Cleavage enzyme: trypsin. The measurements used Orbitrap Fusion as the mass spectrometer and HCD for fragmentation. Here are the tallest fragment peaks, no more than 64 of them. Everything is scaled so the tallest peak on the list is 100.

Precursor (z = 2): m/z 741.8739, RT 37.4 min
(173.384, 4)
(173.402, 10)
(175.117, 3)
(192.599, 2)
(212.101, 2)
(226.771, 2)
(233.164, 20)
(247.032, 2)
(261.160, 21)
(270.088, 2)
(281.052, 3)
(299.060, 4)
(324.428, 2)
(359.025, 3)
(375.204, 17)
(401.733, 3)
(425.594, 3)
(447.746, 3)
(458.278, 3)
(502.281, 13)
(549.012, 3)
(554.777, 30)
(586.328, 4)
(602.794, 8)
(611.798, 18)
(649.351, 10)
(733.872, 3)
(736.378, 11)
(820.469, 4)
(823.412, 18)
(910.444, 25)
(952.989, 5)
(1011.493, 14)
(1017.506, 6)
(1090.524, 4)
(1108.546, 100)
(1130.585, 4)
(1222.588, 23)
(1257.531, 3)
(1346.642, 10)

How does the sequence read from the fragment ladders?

In neutral form, the 2+ precursor at m/z 741.8739 has a mass of 1481.733 Da.

y ions: C-terminus first, starting mass water plus a proton (19.018):
y1 175.117: +156.099 = R
y 502.281: +327.164 = unidentified residues
y 649.351: +147.070 = F
y 736.378: +87.027 = S
y 823.412: +87.034 = S
y 910.444: +87.032 = S
y 1011.493: +101.049 = T
y 1108.546: +97.053 = P
y 1222.588: +114.042 = N
End of the y ladder to MH+: 260.15 = perhaps F + L/I (order unknown)

Here is the b series, read from the N-terminus and starting from a proton (1.007):
b2 261.160: +260.153 = perhaps F + L/I (order unknown)
b3 375.204: +114.044 = N

So far the sequence reads <gap 260.153>NPTSSSF<gap 327.164>R, with masses in place of the unread parts.

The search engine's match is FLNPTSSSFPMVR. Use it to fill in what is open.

The gap of 260.153 is FL, calculated 260.152.
The gap of 327.164 is PMV, calculated 327.162.
Total: 1481.734 Da calculated, 1481.733 Da from the precursor.

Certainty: high
Identified fragments: y(1) (175.117), y(4) (502.281), y(5) (649.351), y(6) (736.378), y(7) (823.412), y(8) (910.444), y(9) (1011.493), y(10) (1108.546), y(10)++ (554.777), y(11) (1222.588), y(11)++ (611.798), b(2) (261.160), b(3) (375.204), y(11)-H2O++ (602.794), a(2) (233.164)